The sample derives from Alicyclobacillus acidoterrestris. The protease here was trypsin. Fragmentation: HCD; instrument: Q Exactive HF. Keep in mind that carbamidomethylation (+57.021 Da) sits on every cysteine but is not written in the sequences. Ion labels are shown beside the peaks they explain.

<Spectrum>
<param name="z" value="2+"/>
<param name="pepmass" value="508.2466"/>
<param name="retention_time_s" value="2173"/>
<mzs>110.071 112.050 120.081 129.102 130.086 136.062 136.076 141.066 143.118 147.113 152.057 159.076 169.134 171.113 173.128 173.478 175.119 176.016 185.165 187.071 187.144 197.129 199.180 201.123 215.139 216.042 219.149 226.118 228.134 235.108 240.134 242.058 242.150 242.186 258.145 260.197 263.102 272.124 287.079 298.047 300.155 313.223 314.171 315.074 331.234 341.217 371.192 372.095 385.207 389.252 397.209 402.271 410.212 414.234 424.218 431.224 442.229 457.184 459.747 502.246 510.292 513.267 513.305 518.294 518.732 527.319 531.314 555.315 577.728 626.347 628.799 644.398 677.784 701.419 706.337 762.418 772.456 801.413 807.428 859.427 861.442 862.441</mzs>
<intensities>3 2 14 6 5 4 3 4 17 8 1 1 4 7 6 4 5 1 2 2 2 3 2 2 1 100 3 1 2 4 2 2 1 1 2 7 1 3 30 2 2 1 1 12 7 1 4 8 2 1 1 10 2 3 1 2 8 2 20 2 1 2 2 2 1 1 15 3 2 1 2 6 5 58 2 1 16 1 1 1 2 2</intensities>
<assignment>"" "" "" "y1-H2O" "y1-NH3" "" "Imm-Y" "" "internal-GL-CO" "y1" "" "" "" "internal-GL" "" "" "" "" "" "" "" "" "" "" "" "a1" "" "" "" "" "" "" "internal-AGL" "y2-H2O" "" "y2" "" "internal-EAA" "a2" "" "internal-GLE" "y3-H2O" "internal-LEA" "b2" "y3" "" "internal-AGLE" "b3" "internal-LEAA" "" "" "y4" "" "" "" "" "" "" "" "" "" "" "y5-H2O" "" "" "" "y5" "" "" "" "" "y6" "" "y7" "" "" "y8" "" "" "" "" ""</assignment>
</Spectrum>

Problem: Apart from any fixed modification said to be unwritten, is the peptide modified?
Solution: Yes, it has phosphorylation on Y1.

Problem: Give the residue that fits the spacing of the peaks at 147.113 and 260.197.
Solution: A difference of 113.084 is observed; it matches leucine or isoleucine (L/I), residue mass 113.084.

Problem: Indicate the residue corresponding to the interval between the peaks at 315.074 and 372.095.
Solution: Subtraction gives 57.021, which matches the residue mass of glycine (G) (57.021).

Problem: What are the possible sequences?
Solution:
* Y(ph)AGLEAALK	0.99